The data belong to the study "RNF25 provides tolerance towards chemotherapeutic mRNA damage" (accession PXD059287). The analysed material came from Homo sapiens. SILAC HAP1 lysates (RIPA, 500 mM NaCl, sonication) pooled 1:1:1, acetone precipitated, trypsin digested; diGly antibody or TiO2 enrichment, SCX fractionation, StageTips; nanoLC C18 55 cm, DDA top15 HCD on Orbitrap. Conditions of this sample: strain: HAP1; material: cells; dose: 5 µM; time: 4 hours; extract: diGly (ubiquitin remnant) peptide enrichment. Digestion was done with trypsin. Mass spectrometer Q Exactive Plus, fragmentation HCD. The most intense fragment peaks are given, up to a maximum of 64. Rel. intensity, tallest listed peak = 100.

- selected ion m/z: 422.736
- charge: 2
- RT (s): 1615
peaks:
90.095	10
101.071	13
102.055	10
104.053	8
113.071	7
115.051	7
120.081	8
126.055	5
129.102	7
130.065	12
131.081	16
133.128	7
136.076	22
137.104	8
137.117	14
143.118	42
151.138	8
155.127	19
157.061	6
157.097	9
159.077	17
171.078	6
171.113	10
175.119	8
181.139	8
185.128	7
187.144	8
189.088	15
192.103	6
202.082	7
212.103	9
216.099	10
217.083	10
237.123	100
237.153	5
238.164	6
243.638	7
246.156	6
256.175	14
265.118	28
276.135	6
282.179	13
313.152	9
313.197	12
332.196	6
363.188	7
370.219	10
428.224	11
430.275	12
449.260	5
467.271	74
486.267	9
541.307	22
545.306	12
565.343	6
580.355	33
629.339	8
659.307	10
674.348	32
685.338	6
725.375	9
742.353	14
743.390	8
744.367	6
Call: TYIPNTK[+8.0142]
Est. probability: 0.99
PTMs: a heavy SILAC label on K7
Chemical formula: C32[13C]6H61N7[15N]2O12
Calculated mass: 843.4582 Da
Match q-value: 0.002
Protein: Calcium-binding and coiled-coil domain-containing protein 1 (CALCOCO1, Q9P1Z2)
Protein positions: 23-29
Neutral mass: 843.457 Da
Order taken from the database: T1-Y2
Peak identities: 155.13 (y1+) | 256.18 (y2+) | 370.22 (y3+) | 467.27 (y4+) | 580.36 (y5+) | 265.12 (b2+) | 137.12 (y1-H2O+) | 238.16 (y2-H2O+) | 449.26 (y4-H2O+) | 237.12 (a2+) | 313.15 (internal PNT) | 136.08 (imm Y)